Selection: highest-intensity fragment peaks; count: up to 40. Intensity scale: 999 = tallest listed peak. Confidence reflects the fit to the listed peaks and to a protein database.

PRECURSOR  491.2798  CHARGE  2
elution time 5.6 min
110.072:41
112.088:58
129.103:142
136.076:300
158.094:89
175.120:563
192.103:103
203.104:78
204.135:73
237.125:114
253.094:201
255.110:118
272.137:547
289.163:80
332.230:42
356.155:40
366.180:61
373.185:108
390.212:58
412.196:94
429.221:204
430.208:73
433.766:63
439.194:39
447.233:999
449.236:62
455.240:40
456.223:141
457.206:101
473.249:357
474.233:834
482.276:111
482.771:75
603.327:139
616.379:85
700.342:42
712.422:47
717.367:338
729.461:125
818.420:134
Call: DHLNGIKGK
Match confidence: 99%
Lower-ranked matches: none
Backbone bonds with an ion: 5 of 8; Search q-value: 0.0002; Source protein: CRISPR-associated protein APE2256 (DEACI_0431, A0A8S0WQR9); Position in protein: 25-33; Order not fixed by the main ion series: N4-I6, G8-K9
Peak identities: H immonium (110.072) | y1-H2O (129.103) | y2 (204.135) | b2 (253.094) | y3 (332.230) | b3 (366.180) | y8++ (433.766) | parent-H2O++ (482.276) | parent-NH3++ (482.771) | y6 (616.379) | y7 (729.461) | b8-NH3 (818.420)

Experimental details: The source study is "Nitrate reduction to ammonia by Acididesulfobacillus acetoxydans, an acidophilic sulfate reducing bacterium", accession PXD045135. Biological source: Acididesulfobacillus acetoxydans. Sample conditions: strain: DSM 29876; material: cells; medium: anoxic basal medium with glycerol and yeast extract; time: mid-exponential phase; treatment: sulfate as electron acceptor (20 mM sulfate). Digest: trypsin. How were the spectra acquired? On Orbitrap Exploris 480, using HCD.